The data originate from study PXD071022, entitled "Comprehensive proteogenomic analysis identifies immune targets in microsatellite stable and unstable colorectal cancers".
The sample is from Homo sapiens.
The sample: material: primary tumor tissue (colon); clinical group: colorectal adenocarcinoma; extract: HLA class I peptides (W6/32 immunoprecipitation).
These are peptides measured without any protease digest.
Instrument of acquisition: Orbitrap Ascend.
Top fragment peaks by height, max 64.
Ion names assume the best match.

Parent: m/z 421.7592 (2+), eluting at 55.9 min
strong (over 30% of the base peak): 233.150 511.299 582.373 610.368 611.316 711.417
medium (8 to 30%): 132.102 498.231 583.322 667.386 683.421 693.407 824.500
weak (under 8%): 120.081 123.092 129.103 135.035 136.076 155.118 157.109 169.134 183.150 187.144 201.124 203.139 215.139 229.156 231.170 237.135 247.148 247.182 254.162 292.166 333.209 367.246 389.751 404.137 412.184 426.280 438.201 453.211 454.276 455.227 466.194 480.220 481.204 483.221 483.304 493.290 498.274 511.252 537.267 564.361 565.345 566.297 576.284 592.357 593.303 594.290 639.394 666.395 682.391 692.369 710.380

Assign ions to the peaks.
132.102 -> y1 | 233.150 -> y2 | 254.162 -> b2 | 367.246 -> b3 | 454.276 -> b4 | 511.299 -> b5 | 610.368 -> b6 | 711.417 -> b7 | 215.139 -> y2-H2O | 237.135 -> b2-NH3 | 493.290 -> b5-H2O | 247.148 -> b5-H2O²⁺ | 592.357 -> b6-H2O | 693.407 -> b7-H2O | 426.280 -> a4 | 483.304 -> a5 | 582.373 -> a6 | 683.421 -> a7 | 201.124 -> internal IS

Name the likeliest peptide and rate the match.
1. RPISGVTL 0.98